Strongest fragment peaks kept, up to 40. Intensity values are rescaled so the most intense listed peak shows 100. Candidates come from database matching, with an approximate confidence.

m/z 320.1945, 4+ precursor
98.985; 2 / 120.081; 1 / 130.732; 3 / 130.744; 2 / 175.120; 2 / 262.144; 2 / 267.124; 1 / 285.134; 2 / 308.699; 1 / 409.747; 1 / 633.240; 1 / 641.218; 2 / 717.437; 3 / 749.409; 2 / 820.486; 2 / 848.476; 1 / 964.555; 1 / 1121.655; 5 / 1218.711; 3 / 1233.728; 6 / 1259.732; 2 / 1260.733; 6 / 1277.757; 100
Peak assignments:
* 120.08 = imm(F)
* 175.12 = y1
* 308.70 = y5++
* 409.75 = y7++
* 717.44 = y6
* 749.41 = b6
* 820.49 = a7
* 848.48 = b7
* 1121.66 = y9
* 1277.76 = p
Best candidate: RRFTTSVVRR
Certainty: 90%
Competing matches: -
PTMs: none | Molecular formula: C54H96N22O14 | Theoretical neutral mass: 1276.7476 Da | Matched intensity: 79% | Cleavages seen: 7 of 9 | Source protein: Cytochrome c oxidase subunit 7C, mitochondrial (COX7C, P15954) | Protein's organism: Homo sapiens | Order not fixed by the main ion series: R2-F3, V8-R9

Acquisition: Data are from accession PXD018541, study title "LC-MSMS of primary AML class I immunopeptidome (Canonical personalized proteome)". Sample species: Homo sapiens. Conditions of this sample: material: xenograft tumor from NSG mouse; clinical group: acute myeloid leukemia; extract: MHC class I peptides. Undigested sample; no protease applied. Data acquired on Q Exactive HF.